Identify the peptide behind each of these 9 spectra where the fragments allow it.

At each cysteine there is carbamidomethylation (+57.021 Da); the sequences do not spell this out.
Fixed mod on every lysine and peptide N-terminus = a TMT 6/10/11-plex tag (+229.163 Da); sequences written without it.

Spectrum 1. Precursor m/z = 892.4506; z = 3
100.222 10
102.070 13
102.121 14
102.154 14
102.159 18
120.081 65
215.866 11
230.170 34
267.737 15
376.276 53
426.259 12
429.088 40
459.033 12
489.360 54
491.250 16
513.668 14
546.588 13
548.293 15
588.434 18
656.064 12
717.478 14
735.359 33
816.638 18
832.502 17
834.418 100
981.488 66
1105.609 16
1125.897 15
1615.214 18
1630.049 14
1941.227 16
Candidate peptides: {"FDDGAVFLAACSSGDTDEVLK": 0.90}
Fragment assignments:
100.222 10 unassigned
102.070 13 unassigned
102.121 14 unassigned
102.154 14 unassigned
102.159 18 unassigned
120.081 65 imm. F
215.866 11 unassigned
230.170 34 cleaved tag
267.737 15 unassigned
376.276 53 y1
426.259 12 unassigned
429.088 40 unassigned
459.033 12 unassigned
489.360 54 y2
491.250 16 unassigned
513.668 14 unassigned
546.588 13 unassigned
548.293 15 unassigned
588.434 18 y3
656.064 12 unassigned
717.478 14 y4
735.359 33 b5
816.638 18 unassigned
832.502 17 y5
834.418 100 b6
981.488 66 b7
1105.609 16 y8
1125.897 15 unassigned
1615.214 18 unassigned
1630.049 14 unassigned
1941.227 16 unassigned

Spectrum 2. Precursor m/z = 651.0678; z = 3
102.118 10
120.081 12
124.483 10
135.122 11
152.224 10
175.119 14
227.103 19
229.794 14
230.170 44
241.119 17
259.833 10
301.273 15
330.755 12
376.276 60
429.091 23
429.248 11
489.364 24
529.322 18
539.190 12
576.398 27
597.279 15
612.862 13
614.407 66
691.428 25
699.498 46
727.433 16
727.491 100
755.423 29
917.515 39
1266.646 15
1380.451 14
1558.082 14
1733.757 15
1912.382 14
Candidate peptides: {"TLLGLPPLPEDSIK": 0.99}
Fragment assignments:
102.118 10 unassigned
120.081 12 unassigned
124.483 10 unassigned
135.122 11 unassigned
152.224 10 unassigned
175.119 14 unassigned
227.103 19 int. PE
229.794 14 unassigned
230.170 44 cleaved tag
241.119 17 unassigned
259.833 10 unassigned
301.273 15 unassigned
330.755 12 unassigned
376.276 60 y1
429.091 23 unassigned
429.248 11 unassigned
489.364 24 y2
529.322 18 unassigned
539.190 12 unassigned
576.398 27 y3
597.279 15 unassigned
612.862 13 y9++
614.407 66 b4
691.428 25 y4
699.498 46 a5
727.433 16 unassigned
727.491 100 b5
755.423 29 unassigned
917.515 39 y6
1266.646 15 unassigned
1380.451 14 unassigned
1558.082 14 unassigned
1733.757 15 unassigned
1912.382 14 unassigned

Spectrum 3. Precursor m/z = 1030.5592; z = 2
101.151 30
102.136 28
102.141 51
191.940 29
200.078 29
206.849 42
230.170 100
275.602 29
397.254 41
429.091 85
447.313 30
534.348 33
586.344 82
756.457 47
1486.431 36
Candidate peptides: {"LAGDLGFEFFEASAK": 0.90}
Fragment assignments:
101.151 30 unassigned
102.136 28 unassigned
102.141 51 unassigned
191.940 29 unassigned
200.078 29 unassigned
206.849 42 unassigned
230.170 100 cleaved tag
275.602 29 unassigned
397.254 41 unassigned
429.091 85 unassigned
447.313 30 y2
534.348 33 y3
586.344 82 b4
756.457 47 b6
1486.431 36 unassigned

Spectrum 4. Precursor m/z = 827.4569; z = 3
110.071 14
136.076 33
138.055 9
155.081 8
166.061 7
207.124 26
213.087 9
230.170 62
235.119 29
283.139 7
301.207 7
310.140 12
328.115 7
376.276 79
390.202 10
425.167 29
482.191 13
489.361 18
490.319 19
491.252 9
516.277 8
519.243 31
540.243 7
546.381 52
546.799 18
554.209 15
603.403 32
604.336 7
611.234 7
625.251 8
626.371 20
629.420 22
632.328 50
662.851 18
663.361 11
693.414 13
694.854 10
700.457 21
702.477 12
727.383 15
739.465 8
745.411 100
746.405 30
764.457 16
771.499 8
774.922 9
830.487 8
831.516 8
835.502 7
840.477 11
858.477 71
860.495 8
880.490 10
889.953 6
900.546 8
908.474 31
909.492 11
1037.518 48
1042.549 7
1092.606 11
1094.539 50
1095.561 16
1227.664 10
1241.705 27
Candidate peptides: {"LDGETIPHFPANQEVLNK": 0.90}
Fragment assignments:
110.071 14 imm. H
136.076 33 unassigned
138.055 9 unassigned
155.081 8 unassigned
166.061 7 unassigned
207.124 26 unassigned
213.087 9 unassigned
230.170 62 cleaved tag
235.119 29 unassigned
283.139 7 int. PAN
301.207 7 unassigned
310.140 12 unassigned
328.115 7 unassigned
376.276 79 y1
390.202 10 unassigned
425.167 29 unassigned
482.191 13 unassigned
489.361 18 unassigned
490.319 19 y2
491.252 9 unassigned
516.277 8 unassigned
519.243 31 unassigned
540.243 7 int. PANQE
546.381 52 unassigned
546.799 18 b8++
554.209 15 unassigned
603.403 32 y3
604.336 7 unassigned
611.234 7 unassigned
625.251 8 unassigned
626.371 20 unassigned
629.420 22 unassigned
632.328 50 unassigned
662.851 18 unassigned
663.361 11 unassigned
693.414 13 unassigned
694.854 10 unassigned
700.457 21 unassigned
702.477 12 y4
727.383 15 b5-H2O
739.465 8 unassigned
745.411 100 unassigned
746.405 30 unassigned
764.457 16 unassigned
771.499 8 unassigned
774.922 9 unassigned
830.487 8 a6
831.516 8 y5
835.502 7 unassigned
840.477 11 b6-H2O
858.477 71 b6
860.495 8 unassigned
880.490 10 unassigned
889.953 6 b14++
900.546 8 unassigned
908.474 31 unassigned
909.492 11 unassigned
1037.518 48 unassigned
1042.549 7 unassigned
1092.606 11 unassigned
1094.539 50 unassigned
1095.561 16 unassigned
1227.664 10 unassigned
1241.705 27 y9

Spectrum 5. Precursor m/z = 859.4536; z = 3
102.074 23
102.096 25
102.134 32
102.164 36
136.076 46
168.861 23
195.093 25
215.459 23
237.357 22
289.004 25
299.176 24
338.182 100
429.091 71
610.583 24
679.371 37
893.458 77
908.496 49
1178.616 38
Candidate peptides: {"TYNAVDVEGLYTLGTVVVDYR": 0.60}
Fragment assignments:
102.074 23 unassigned
102.096 25 unassigned
102.134 32 unassigned
102.164 36 unassigned
136.076 46 imm. Y
168.861 23 unassigned
195.093 25 unassigned
215.459 23 unassigned
237.357 22 unassigned
289.004 25 unassigned
299.176 24 unassigned
338.182 100 y2
429.091 71 unassigned
610.583 24 unassigned
679.371 37 b4
893.458 77 b6
908.496 49 y8
1178.616 38 unassigned

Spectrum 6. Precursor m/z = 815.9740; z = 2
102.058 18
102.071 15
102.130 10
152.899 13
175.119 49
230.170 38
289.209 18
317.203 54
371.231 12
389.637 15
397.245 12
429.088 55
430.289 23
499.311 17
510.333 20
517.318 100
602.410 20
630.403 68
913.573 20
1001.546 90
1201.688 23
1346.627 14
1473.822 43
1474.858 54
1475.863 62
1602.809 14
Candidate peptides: {"SLSIPVSLLMGER": 0.99}
Fragment assignments:
102.058 18 unassigned
102.071 15 unassigned
102.130 10 unassigned
152.899 13 unassigned
175.119 49 y1
230.170 38 cleaved tag
289.209 18 a1
317.203 54 b1
371.231 12 unassigned
389.637 15 unassigned
397.245 12 int. SIPV
429.088 55 unassigned
430.289 23 b2
499.311 17 b3-H2O
510.333 20 unassigned
517.318 100 b3
602.410 20 a4
630.403 68 b4
913.573 20 unassigned
1001.546 90 y9
1201.688 23 unassigned
1346.627 14 unassigned
1473.822 43 unassigned
1474.858 54 unassigned
1475.863 62 unassigned
1602.809 14 unassigned

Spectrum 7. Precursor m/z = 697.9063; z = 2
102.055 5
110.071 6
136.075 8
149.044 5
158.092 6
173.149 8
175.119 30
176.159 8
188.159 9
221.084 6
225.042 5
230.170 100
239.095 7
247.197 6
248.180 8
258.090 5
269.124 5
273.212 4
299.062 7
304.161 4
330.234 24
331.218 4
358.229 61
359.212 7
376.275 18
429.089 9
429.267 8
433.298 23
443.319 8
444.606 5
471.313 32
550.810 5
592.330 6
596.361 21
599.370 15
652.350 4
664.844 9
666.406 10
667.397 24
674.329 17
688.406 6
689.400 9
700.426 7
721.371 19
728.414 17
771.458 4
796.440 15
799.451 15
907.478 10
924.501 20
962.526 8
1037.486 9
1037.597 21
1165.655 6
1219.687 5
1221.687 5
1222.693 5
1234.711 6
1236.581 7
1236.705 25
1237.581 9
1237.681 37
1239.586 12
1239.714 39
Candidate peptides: {"QIQEAYGK": 0.99}
Fragment assignments:
102.055 5 imm. E
110.071 6 unassigned
136.075 8 imm. Y
149.044 5 unassigned
158.092 6 unassigned
173.149 8 unassigned
175.119 30 unassigned
176.159 8 unassigned
188.159 9 unassigned
221.084 6 unassigned
225.042 5 unassigned
230.170 100 cleaved tag
239.095 7 unassigned
247.197 6 unassigned
248.180 8 unassigned
258.090 5 unassigned
269.124 5 unassigned
273.212 4 unassigned
299.062 7 unassigned
304.161 4 unassigned
330.234 24 a1
331.218 4 unassigned
358.229 61 b1
359.212 7 unassigned
376.275 18 y1
429.089 9 unassigned
429.267 8 unassigned
433.298 23 y2
443.319 8 a2
444.606 5 unassigned
471.313 32 b2
550.810 5 unassigned
592.330 6 unassigned
596.361 21 y3
599.370 15 b3
652.350 4 unassigned
664.844 9 unassigned
666.406 10 unassigned
667.397 24 y4
674.329 17 unassigned
688.406 6 unassigned
689.400 9 unassigned
700.426 7 unassigned
721.371 19 unassigned
728.414 17 b4
771.458 4 a5
796.440 15 y5
799.451 15 b5
907.478 10 y6-NH3
924.501 20 y6
962.526 8 unassigned
1037.486 9 unassigned
1037.597 21 unassigned
1165.655 6 unassigned
1219.687 5 unassigned
1221.687 5 unassigned
1222.693 5 unassigned
1234.711 6 unassigned
1236.581 7 unassigned
1236.705 25 unassigned
1237.581 9 unassigned
1237.681 37 unassigned
1239.586 12 unassigned
1239.714 39 unassigned

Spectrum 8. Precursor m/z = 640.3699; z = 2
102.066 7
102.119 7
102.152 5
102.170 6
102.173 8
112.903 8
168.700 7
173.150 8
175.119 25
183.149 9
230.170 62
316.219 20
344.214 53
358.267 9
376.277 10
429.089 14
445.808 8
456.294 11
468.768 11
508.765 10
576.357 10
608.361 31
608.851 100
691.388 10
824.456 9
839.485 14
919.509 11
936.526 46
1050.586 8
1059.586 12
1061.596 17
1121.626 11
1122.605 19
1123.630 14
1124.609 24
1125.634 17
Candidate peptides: {"NPPGTQPIAR": 0.90}
Fragment assignments:
102.066 7 unassigned
102.119 7 unassigned
102.152 5 unassigned
102.170 6 unassigned
102.173 8 unassigned
112.903 8 unassigned
168.700 7 unassigned
173.150 8 unassigned
175.119 25 y1
183.149 9 unassigned
230.170 62 cleaved tag
316.219 20 a1
344.214 53 b1
358.267 9 unassigned
376.277 10 unassigned
429.089 14 unassigned
445.808 8 unassigned
456.294 11 y4
468.768 11 y9++
508.765 10 unassigned
576.357 10 unassigned
608.361 31 unassigned
608.851 100 unassigned
691.388 10 unassigned
824.456 9 b6
839.485 14 unassigned
919.509 11 y9-NH3
936.526 46 y9
1050.586 8 unassigned
1059.586 12 unassigned
1061.596 17 unassigned
1121.626 11 unassigned
1122.605 19 unassigned
1123.630 14 unassigned
1124.609 24 unassigned
1125.634 17 unassigned

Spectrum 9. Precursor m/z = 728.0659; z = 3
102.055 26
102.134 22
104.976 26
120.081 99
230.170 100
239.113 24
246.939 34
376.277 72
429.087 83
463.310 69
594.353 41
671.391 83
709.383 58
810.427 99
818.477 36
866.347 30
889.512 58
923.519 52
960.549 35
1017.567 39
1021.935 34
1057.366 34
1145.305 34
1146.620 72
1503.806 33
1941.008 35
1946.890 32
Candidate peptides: {"LAEQFAAGEIITDMSK": 0.99}
Fragment assignments:
102.055 26 imm. E
102.134 22 unassigned
104.976 26 unassigned
120.081 99 imm. F
230.170 100 cleaved tag
239.113 24 unassigned
246.939 34 unassigned
376.277 72 y1
429.087 83 unassigned
463.310 69 y2
594.353 41 y3
671.391 83 b4
709.383 58 y4
810.427 99 y5
818.477 36 b5
866.347 30 unassigned
889.512 58 b6
923.519 52 y6
960.549 35 b7
1017.567 39 b8
1021.935 34 unassigned
1057.366 34 unassigned
1145.305 34 unassigned
1146.620 72 b9
1503.806 33 unassigned
1941.008 35 unassigned
1946.890 32 unassigned

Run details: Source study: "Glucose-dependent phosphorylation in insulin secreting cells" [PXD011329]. The sample was sourced from Rattus norvegicus. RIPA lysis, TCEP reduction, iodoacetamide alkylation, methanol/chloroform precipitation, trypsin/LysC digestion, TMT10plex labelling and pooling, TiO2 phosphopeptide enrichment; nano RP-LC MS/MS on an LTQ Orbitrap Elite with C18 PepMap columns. Cleaved with trypsin. Instrument for these spectra: LTQ Orbitrap Elite.